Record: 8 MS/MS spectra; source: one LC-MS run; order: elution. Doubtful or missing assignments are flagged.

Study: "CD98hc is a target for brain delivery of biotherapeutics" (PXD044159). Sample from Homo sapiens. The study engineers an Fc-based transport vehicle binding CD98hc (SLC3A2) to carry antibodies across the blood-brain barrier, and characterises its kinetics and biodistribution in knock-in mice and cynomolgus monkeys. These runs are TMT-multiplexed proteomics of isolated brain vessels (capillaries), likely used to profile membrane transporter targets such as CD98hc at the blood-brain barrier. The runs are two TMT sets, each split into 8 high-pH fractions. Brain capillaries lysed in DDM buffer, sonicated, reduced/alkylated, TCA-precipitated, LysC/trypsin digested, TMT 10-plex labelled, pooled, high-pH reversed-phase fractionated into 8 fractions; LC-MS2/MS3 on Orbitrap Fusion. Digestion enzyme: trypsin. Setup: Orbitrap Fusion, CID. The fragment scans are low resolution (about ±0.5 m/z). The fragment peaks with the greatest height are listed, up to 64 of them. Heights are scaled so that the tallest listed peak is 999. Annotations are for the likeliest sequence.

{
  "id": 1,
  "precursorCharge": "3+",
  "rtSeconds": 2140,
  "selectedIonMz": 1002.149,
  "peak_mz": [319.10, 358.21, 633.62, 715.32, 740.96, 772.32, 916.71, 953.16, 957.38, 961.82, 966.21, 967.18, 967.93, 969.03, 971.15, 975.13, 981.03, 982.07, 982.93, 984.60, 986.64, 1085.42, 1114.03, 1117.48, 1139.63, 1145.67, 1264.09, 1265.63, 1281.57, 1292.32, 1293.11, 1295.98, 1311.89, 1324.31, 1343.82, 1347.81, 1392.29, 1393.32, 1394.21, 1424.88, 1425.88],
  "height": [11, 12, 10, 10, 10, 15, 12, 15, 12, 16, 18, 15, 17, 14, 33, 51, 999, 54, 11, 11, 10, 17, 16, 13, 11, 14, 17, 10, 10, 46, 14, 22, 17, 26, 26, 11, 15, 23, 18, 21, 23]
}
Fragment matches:
1295.98 y28 2+
1324.31 y29 2+
1343.82 b27 2+
Top candidate: [+229.1629]-QGPSGASGERGPP[+15.9949]GPM[+15.9949]GPP[+15.9949]GLAGPP[+15.9949]GESGR, 15%; alternatively [+229.1629]-QGPSGASGERGPP[+15.9949]GP[+15.9949]MGPP[+15.9949]GLAGPP[+15.9949]GESGR, 5%; alternatively [+229.1629]-QGPSGASGERGPP[+15.9949]GPMGP[+15.9949]P[+15.9949]GLAGPP[+15.9949]GESGR, 5%
Same sequence; the site is what is uncertain.

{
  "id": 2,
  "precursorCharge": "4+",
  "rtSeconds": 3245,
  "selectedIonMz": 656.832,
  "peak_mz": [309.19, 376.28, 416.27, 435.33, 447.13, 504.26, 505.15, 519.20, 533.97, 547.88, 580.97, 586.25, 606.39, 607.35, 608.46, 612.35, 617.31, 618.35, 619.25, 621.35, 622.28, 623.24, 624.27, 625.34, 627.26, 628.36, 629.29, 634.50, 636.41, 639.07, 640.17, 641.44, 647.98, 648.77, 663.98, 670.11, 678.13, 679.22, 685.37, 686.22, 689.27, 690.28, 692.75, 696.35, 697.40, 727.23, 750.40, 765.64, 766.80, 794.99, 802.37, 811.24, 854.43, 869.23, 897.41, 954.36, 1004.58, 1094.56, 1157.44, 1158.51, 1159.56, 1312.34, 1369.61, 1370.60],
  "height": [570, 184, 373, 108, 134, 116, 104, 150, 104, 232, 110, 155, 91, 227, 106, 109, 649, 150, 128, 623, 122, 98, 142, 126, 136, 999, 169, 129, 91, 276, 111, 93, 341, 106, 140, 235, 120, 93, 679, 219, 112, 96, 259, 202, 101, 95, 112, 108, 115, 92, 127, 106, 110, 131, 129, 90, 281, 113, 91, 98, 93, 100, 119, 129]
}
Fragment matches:
309.19 y4 2+
376.28 y1
416.27 b2
447.13 y2
504.26 y3
586.25 b4
617.31 y4
618.35 y4 isotope
621.35 b11 2+
628.36 y11 2+
647.98 b12-H2O 2+ or y12-H2O 2+
685.37 b13 2+
692.75 y13 2+
802.37 y6
854.43 b17 2+
869.23 b7
1004.58 b20 2+
1094.56 b10
1158.51 y10
1369.61 b13
Top candidate: [+229.1629]-GEP[+15.9949]GP[+15.9949]P[+15.9949]GPAGFAGPP[+15.9949]GADGQP[+15.9949]GAK[+229.1629], 65%

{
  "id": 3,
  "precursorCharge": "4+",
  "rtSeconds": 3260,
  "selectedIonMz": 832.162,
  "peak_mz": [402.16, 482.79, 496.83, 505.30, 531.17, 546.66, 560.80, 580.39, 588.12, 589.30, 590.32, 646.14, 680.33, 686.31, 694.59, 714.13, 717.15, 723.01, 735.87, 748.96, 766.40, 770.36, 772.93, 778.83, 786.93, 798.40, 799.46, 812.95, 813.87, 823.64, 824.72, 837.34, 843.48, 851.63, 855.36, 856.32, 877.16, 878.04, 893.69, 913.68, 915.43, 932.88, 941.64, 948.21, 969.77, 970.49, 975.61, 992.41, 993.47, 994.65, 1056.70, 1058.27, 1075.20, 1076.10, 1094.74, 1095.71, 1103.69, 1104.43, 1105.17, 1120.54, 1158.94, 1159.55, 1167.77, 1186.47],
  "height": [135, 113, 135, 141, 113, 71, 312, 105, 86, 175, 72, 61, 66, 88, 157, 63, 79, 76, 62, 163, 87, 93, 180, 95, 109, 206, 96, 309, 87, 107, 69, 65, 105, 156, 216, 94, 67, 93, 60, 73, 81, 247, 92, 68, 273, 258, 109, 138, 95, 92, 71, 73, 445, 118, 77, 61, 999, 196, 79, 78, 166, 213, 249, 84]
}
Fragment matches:
402.16 b2
496.83 b8 2+
531.17 b3
560.80 b9 2+
588.12 b4
589.30 b10 2+
646.14 y6
694.59 b12 2+
723.01 b13 2+
748.96 y15 2+
770.36 a6
786.93 b14 2+
798.40 b6
799.46 b6 isotope
812.95 y17 2+
851.63 b15 2+
855.36 b7
856.32 b7 isotope
915.43 b17 2+
941.64 y19 2+
992.41 b8 or b19 2+
1075.20 y22 2+
1103.69 y23 2+
1120.54 b9
1159.55 b10-H2O
1167.77 y24 2+
1186.47 y12
Top candidate: [+229.1629]-GDEGPIGHQGPIGQEGAPGRP[+15.9949]GSP[+15.9949]GLP[+15.9949]GMP[+15.9949]GR, 30%; alternatively [+229.1629]-GDEGPIGHQGPIGQEGAP[+15.9949]GRP[+15.9949]GSPGLP[+15.9949]GMP[+15.9949]GR, 10%; alternatively [+229.1629]-GDEGPIGHQGPIGQEGAPGRP[+15.9949]GSP[+15.9949]GLP[+15.9949]GM[+15.9949]PGR, 5%; alternatively [+229.1629]-GDEGPIGHQGPIGQEGAPGRP[+15.9949]GSP[+15.9949]GLPGM[+15.9949]P[+15.9949]GR, 5%
Same sequence; the site is what is uncertain.

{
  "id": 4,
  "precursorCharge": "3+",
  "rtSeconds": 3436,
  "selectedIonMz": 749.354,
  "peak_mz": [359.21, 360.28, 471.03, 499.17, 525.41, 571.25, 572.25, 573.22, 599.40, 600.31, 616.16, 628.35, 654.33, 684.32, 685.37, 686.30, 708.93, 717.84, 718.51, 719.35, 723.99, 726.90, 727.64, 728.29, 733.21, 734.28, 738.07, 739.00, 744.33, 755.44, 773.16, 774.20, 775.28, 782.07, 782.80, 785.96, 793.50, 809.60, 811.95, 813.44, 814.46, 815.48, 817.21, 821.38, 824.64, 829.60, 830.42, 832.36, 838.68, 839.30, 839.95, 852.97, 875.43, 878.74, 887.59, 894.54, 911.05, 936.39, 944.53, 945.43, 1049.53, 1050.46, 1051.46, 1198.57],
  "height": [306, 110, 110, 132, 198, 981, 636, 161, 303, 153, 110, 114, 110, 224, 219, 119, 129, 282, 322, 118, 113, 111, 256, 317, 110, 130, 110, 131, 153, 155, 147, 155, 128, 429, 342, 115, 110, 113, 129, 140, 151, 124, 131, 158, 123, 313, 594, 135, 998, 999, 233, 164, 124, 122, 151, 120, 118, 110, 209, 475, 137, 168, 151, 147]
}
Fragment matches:
359.21 y3
471.03 y9 2+
525.41 b7 2+
571.25 y5
599.40 y11 2+
684.32 y6
717.84 b10 2+
755.44 y7
774.20 b5
782.07 b12 2+
829.60 b13-H2O 2+
838.68 b13 2+
944.53 b15 2+
1049.53 b7
Top candidate: K[+229.1629]FDGPC[+57.0215]DPC[+57.0215]QGALPDPSR, 90%

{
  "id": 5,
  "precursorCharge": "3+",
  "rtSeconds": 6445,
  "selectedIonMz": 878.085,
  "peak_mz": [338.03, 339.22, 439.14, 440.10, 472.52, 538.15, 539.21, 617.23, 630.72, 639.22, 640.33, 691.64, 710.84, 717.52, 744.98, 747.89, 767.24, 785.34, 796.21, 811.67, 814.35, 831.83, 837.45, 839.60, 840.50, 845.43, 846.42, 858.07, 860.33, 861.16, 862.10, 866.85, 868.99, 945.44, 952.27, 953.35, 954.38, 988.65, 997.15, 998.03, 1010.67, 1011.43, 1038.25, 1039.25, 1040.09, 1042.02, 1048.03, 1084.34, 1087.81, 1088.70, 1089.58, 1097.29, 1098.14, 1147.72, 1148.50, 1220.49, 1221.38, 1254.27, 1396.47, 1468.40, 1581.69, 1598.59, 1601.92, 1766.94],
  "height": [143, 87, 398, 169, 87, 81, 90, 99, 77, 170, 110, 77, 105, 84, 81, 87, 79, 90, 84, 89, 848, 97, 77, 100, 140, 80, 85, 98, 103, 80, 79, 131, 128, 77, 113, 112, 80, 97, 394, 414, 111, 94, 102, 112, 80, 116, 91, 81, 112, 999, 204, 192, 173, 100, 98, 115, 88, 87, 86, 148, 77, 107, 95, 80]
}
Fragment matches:
338.03 y2
439.14 y3
538.15 y4
630.72 b9 2+
639.22 y5
710.84 b10 2+
767.24 b5-H2O
785.34 b5
840.50 b12 2+
866.85 y14 2+
953.35 y8
954.38 y8 isotope
997.15 b15 2+
1048.03 b16 2+
1084.34 y9
1088.70 y18 2+
1097.29 b17 2+
1220.49 b19-H2O 2+
Top candidate: [+229.1629]-LIEAEDN[+0.9840]MNC[+57.0215]QMSNITVTYR, 40%; alternatively [+229.1629]-LIEAEDNMN[+0.9840]C[+57.0215]QMSNITVTYR, 35%; alternatively [+229.1629]-LIEAEDNMNC[+57.0215]QMSNITVTYR selected as M+1, 5%

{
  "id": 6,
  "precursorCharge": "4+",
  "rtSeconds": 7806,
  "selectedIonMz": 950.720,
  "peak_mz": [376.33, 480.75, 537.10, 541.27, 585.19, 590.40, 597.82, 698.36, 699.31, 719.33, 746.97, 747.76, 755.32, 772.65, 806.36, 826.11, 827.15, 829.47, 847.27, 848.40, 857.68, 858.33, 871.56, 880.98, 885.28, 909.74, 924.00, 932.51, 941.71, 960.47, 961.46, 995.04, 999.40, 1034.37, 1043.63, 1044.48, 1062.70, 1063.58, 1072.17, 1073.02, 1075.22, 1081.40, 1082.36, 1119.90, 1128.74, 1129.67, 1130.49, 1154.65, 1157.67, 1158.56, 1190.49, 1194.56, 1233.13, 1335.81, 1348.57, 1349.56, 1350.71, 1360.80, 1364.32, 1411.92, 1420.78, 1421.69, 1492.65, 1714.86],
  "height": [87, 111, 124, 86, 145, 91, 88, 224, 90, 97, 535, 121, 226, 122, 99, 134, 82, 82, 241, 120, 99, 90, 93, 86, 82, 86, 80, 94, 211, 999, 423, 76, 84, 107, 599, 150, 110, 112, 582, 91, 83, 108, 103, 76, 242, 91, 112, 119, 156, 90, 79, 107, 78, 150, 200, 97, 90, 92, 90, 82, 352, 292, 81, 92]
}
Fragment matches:
376.33 y1
541.27 y7 2+
590.40 y3
597.82 y8 2+
719.33 b5
746.97 y11 2+
806.36 y5
826.11 y13 2+
829.47 b7-H2O or b15 2+
847.27 b7
848.40 b7 isotope
960.47 b8
961.46 b8 isotope
995.04 y17 2+
1043.63 y18 2+
1072.17 y19 2+
1081.40 y7
1128.74 y20 2+
1130.49 b10
1154.65 b23 2+
1194.56 y8
1335.81 y24 2+
1364.32 y25 2+
1420.78 y26 2+
1492.65 y11
1714.86 b16
Top candidate: [+229.1629]-GFP[+15.9949]GDAGLP[+15.9949]GPP[+15.9949]GFLGPP[+15.9949]GPAGTP[+15.9949]GQIDC[+57.0215]DTDVK[+229.1629], 65%

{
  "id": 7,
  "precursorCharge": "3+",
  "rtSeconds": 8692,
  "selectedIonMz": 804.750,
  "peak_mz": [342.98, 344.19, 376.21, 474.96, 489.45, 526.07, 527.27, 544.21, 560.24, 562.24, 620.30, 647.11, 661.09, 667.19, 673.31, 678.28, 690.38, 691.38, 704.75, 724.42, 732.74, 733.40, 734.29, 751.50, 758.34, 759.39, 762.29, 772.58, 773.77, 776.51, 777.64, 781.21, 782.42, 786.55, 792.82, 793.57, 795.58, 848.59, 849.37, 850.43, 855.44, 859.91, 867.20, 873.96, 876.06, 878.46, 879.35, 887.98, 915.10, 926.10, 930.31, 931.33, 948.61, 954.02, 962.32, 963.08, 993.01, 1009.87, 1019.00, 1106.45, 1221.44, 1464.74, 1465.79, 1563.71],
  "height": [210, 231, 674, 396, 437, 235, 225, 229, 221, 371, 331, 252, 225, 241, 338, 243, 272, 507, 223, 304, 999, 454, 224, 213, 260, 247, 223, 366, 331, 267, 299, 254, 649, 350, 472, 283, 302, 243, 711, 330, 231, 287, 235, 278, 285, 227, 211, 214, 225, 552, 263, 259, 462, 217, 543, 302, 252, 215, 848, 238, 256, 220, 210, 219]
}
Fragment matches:
376.21 y1
474.96 y6 2+
489.45 y2
620.30 y3
678.28 b4
732.74 b11 2+
782.42 b12 2+
849.37 y5
850.43 y5 isotope
878.46 b6
887.98 b14-H2O 2+
948.61 y6
962.32 b15 2+
1019.00 b16 2+
1106.45 b8
1221.44 b9
1464.74 b11
1465.79 b11 isotope
1563.71 b12
Top candidate: [+229.1629]-TFAEVTDLDNEVN[+0.9840]NMLK[+229.1629], 85%; alternatively [+229.1629]-TFAEVTDLDNEVNN[+0.9840]MLK[+229.1629], 15%
Same sequence; the site is what is uncertain.

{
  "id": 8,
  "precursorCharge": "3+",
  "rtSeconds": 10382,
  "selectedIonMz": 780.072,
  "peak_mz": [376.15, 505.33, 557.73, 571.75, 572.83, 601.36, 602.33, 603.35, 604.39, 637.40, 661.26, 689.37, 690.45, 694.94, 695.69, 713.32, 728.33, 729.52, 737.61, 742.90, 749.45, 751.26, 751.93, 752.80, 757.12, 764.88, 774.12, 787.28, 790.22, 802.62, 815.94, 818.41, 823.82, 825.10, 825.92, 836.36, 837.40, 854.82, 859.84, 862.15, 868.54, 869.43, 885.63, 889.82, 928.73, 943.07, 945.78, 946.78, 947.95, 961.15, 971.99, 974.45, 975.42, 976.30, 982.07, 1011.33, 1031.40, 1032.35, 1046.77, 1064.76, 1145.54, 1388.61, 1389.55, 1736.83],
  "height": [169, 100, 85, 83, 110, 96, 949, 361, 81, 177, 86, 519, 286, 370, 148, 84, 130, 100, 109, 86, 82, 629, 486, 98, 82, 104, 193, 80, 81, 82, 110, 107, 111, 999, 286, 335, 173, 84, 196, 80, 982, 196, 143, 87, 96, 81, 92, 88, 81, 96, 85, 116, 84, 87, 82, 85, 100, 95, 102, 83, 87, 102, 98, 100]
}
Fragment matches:
376.15 y1
505.33 y2
572.83 b8 2+
602.33 y3
603.35 y3 isotope
637.40 b9 2+
689.37 y4
690.45 y4 isotope
694.94 b10 2+
728.33 b4
751.26 b11 2+
815.94 b12-H2O 2+
818.41 y5-H2O
825.10 b12 2+
836.36 y5
837.40 y5 isotope
868.54 b13 2+
974.45 b6
975.42 b6 isotope
1031.40 b7
1388.61 b10
1389.55 b10 isotope
Top candidate: [+229.1629]-EQLQDMGLEDLFSPEK[+229.1629] selected as M+1, 90%